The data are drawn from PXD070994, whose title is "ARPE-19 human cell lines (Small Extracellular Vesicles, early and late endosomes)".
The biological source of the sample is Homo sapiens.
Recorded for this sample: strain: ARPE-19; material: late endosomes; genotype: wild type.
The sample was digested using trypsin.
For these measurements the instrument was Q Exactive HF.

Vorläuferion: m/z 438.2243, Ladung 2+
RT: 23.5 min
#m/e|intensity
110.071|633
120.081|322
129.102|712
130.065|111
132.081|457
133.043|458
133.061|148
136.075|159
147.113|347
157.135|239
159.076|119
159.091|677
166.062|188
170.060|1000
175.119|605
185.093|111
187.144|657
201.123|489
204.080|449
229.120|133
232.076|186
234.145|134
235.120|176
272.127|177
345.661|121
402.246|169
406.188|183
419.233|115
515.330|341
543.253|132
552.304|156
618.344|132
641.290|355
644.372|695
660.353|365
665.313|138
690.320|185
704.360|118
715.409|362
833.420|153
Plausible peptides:
#1 C[Carbamidomethyl]AELQVR - very high
Molecular formula: C35H62N12O12S
Theoretical neutral mass: 874.4331 Da
Bonds covered: 5 of 6
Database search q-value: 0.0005
Source protein: Protein CASP (CUX1, Q13948)
Taxon: Homo sapiens
Observed mass: 874.434 Da
Residues the ladder does not order: Q5-V6
Identified fragments:
133.04,a1
175.12,y1
204.08,a2
232.08,b2
402.25,y3
515.33,y4
644.37,y5
715.41,y6